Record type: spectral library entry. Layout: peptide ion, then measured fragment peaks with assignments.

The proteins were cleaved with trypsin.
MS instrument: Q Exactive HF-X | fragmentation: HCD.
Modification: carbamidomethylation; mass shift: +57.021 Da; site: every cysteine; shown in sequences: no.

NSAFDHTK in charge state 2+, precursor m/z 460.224
815.380	253
805.395	359 y7+
718.362	981 y6+
700.352	208 y6-H2O+
647.324	1000 y5+
629.313	244 y5-H2O+
572.253	148
500.253	373 y4+
482.243	135 y4-H2O+
451.710	248 precursor-NH3++
451.218	122 precursor-H2O++
443.205	177
442.705	136
434.193	183
422.191	233
408.195	165
403.203	274 y7++
400.166	141 internal FDH
399.189	138
385.226	414 y3+
367.213	198 y3-H2O+
359.685	126 y6++
324.166	143 y5++
273.123	253 b3+
256.096	150 b3-NH3+
255.113	127 b3-H2O+
248.164	303 y2+
239.117	128 internal HT
202.085	819 b2+
184.074	147 b2-H2O+
174.090	867 a2+
159.079	149 internal SA
157.063	449
147.115	205 y1+
131.083	244 internal SA-CO
129.104	199 y1-H2O+
129.068	179
120.083	351 Imm-F
115.052	158
110.073	216 Imm-H
Reliability: 99%